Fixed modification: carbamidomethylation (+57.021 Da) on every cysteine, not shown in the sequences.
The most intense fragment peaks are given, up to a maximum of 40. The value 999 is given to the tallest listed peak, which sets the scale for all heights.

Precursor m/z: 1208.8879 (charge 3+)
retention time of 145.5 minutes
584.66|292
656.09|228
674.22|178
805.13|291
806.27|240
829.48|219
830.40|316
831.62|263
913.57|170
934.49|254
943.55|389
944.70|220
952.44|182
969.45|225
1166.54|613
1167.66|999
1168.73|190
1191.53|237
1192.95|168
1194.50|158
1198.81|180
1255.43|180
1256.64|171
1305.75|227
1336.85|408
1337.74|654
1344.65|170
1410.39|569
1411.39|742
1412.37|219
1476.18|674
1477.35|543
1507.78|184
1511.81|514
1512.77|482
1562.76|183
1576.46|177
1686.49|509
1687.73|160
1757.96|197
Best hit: unidentified
Observed mass: 3623.642 Da

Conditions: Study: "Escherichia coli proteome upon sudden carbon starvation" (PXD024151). The sample comes from Escherichia coli. Experimental condition: material: cells. Protein cleavage by trypsin. Acquired on LTQ Orbitrap Elite with CID. The fragment scans are low resolution (about ±0.5 m/z).